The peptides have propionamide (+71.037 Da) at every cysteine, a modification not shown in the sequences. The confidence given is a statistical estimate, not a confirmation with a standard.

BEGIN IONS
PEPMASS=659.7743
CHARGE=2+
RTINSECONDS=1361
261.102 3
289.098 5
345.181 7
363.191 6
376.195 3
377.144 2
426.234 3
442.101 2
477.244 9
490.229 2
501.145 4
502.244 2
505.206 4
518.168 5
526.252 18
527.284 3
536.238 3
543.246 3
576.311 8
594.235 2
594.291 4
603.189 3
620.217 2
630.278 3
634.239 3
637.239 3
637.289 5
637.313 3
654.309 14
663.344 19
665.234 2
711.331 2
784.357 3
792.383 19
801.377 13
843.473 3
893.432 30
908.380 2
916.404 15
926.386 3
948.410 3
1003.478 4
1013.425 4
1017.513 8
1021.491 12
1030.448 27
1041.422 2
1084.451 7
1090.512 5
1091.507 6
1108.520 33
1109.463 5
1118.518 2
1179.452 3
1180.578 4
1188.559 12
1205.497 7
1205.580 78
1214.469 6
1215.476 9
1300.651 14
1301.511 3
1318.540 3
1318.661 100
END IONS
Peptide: NCNDFQYESK
Estimated probability: 0.99
Modifications: only the fixed ones
Molecular formula: C55H79N15O21S
Theoretical neutral mass: 1317.5296 Da
Error: +3.4 ppm
Share of listed intensity explained: 24%
Cleavages seen: 6 of 9
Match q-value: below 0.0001
Source protein: 14-3-3 protein eta (YWHAH, Q04917)
Order taken from the database: N1-C2, E8-K10
Ion assignments: y3 363.191; y4 526.252; y5 654.309; y6 801.377; y7 916.404; y8 1030.448; b2 289.098; b4 518.168; b5 665.234; y3-H2O 345.181; y5-NH3 637.289; y6-NH3 784.357; y8-NH3 1013.425; y9-NH3^2+ 594.235; b4-NH3 501.145; a2 261.102; a5 637.239; precursor 1318.540; int NDF 377.144; int NDFQ 505.206

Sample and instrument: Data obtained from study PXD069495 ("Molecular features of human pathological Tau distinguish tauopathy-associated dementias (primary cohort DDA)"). Taxonomy: Homo sapiens. Experimental condition: material: cerebral cortex; clinical group: Alzheimer disease; extract: sarkosyl-insoluble fraction. Proteins were digested with trypsin. Acquisition instrument: timsTOF Pro.